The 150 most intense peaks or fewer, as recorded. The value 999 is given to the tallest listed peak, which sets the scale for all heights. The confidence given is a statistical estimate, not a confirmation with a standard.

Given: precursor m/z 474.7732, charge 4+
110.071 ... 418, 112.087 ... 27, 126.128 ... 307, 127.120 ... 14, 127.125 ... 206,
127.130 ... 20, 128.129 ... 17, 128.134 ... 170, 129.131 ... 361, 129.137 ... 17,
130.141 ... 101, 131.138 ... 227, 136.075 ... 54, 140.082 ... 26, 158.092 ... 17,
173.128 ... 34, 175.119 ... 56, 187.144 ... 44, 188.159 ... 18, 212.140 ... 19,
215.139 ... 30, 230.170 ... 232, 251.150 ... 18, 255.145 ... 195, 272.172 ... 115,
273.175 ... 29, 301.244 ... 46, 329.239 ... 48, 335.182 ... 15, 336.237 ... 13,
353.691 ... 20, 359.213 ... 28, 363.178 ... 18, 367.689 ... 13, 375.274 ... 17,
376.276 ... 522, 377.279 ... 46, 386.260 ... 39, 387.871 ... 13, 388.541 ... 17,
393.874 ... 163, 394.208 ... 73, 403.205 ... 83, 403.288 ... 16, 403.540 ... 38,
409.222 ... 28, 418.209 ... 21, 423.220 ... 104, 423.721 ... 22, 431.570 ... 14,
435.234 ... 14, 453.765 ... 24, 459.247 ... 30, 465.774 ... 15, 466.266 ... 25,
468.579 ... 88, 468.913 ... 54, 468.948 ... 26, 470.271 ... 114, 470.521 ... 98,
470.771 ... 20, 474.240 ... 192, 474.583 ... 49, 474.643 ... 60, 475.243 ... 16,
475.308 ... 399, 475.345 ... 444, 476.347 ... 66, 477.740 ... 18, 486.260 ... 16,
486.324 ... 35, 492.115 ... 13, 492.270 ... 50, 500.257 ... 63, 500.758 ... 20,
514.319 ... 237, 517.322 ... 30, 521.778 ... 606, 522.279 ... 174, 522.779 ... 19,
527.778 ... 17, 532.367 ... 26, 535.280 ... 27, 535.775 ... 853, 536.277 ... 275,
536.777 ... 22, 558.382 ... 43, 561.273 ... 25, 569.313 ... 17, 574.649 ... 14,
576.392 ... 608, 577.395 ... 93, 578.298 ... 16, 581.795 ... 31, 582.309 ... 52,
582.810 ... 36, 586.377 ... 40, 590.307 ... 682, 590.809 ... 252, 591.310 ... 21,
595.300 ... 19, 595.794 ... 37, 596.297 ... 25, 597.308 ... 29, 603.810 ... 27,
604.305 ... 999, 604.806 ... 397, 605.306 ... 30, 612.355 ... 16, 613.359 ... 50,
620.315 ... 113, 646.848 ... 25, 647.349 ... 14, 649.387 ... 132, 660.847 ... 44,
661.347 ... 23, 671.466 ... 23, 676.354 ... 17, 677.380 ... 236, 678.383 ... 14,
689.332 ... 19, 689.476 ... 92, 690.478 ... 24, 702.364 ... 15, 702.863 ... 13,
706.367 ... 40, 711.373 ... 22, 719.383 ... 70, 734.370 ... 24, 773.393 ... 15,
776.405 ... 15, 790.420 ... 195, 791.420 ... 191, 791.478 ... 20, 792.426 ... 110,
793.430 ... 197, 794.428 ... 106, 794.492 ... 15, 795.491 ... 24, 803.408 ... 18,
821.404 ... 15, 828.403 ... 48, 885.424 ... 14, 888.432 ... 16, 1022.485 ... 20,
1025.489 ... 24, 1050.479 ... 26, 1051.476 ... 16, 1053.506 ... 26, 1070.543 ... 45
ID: (+229.16)-EDSQRPGAHLTVK(+229.16)
Reliability: very strong
Other possibilities: none in contention
Modified residues: a TMT 6/10/11-plex tag on the N-terminus and a TMT 6/10/11-plex tag on K13
Chemical formula: C76[13C]8H140N22[15N]2O25
Calculated monoisotopic mass: 1895.0631 Da
Error: +0.3 ppm
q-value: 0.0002
Residues the ladder does not order: D2-S3, P6-G7
Identified fragments: 110.071 -> Imm-H; 112.087 -> Imm-R-NH3; 126.128 -> tag reporter; 127.120 -> tag reporter; 127.125 -> tag reporter; 127.130 -> tag reporter; 128.129 -> tag reporter; 128.134 -> tag reporter; 129.131 -> tag reporter; 129.137 -> tag reporter; 130.141 -> tag reporter; 131.138 -> tag reporter; 187.144 -> int LT-CO; 215.139 -> int LT; 230.170 -> intact tag; 251.150 -> int HL; 336.237 -> y4-H2O(2+); 359.213 -> b1; 363.178 -> int PGAH; 376.276 -> y1; 377.279 -> y1 isotope; 403.205 -> b9(3+); 403.540 -> b9(3+) isotope; 423.220 -> b5(2+); 423.721 -> b5(2+) isotope; 470.271 -> precursor-H2O(4+); 470.521 -> precursor-NH3(4+); 470.771 -> precursor-NH3(4+) isotope; 500.257 -> b7(2+); 500.758 -> b7(2+) isotope; 517.322 -> y8-H2O(2+); 535.775 -> b8(2+); 536.277 -> b8(2+) isotope; 536.777 -> b8(2+) 2nd isotope; 558.382 -> y3-H2O; 561.273 -> b3; 576.392 -> y3; 577.395 -> y3 isotope; 595.300 -> b9-H2O(2+); 595.794 -> b9-NH3(2+); 596.297 -> b9-NH3(2+) isotope; 604.305 -> b9(2+); 604.806 -> b9(2+) isotope; 605.306 -> b9(2+) 2nd isotope; 660.847 -> b10(2+); 661.347 -> b10(2+) isotope; 671.466 -> y4-H2O; 689.332 -> b4; 689.476 -> y4; 690.478 -> y4 isotope; 702.364 -> b11-H2O(2+); 702.863 -> b11-H2O(2+) isotope; 711.373 -> b11(2+); 828.403 -> b5-NH3; 1070.543 -> b8

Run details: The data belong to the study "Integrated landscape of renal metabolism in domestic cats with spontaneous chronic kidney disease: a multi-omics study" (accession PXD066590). The sample derives from Felis catus. Proteins were proteolysed with trypsin. The mass spectrometer used for acquisition was Orbitrap Fusion Lumos.